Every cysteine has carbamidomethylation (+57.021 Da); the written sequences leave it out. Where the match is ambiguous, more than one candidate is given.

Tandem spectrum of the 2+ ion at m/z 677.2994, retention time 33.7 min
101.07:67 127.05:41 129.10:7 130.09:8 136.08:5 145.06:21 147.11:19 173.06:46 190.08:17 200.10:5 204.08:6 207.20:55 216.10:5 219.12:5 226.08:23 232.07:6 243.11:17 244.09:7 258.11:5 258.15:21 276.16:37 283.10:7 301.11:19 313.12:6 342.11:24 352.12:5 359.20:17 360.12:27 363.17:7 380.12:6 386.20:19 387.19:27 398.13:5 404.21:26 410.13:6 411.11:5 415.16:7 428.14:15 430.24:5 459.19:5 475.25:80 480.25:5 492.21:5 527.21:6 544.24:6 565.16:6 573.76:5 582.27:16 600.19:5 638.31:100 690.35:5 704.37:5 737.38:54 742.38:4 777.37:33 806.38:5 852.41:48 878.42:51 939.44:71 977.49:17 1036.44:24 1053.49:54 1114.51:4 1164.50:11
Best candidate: GDQNSDVYAQEK
ID confidence: confident
Mods: none
Precursor error: -0.1 ppm
Backbone bonds with an ion: 10 of 11
Source protein: Farnesyl pyrophosphate synthase (FDPS, P14324)
Organism: Homo sapiens
Fragment assignments: Q immonium at 101.07 | y(1)-H2O at 129.10 | y(1)-NH3 at 130.09 | Y immonium at 136.08 | a(2) at 145.06 | y(1) at 147.11 | b(2) at 173.06 | int AQ at 200.10 | int DQ-CO at 216.10 | int QN at 243.11 | int DQ at 244.09 | int QE at 258.11 | y(2)-H2O at 258.15 | y(2) at 276.16 | b(3)-H2O at 283.10 | b(3) at 301.11 | int YAQ at 363.17 | y(3)-H2O at 386.20 | y(3)-NH3 at 387.19 | b(4)-NH3 at 398.13 | y(3) at 404.21 | b(4) at 415.16 | y(4) at 475.25 | y(10)-H2O^2 at 582.27 | b(6)-NH3 at 600.19 | y(5) at 638.31 | y(6) at 737.38 | y(7) at 852.41 | y(8) at 939.44 | y(9) at 1053.49
Further peaks fit a co-eluting peptide: ETM(+15.99)VTSTTEPSR/2 at m/z 677.81, with y(3) at 359.20 | y(7) at 777.37 | y(8) at 878.42 | y(9) at 977.49

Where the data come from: Organism: Homo sapiens. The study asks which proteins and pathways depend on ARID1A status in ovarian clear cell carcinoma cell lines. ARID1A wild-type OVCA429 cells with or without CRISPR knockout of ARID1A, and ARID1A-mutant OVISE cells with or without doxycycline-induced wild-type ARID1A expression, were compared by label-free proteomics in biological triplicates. Recorded for this sample: strain: OVISE; material: cultured cells; genotype: ARID1A mutant with tet-inducible wild-type ARID1A; treatment: doxycycline (ARID1A induction); dose: 1 µg/ml; time: 96 h; medium: RPMI 1640 with 10% fetal calf serum. MS/MS fragmentation: HCD.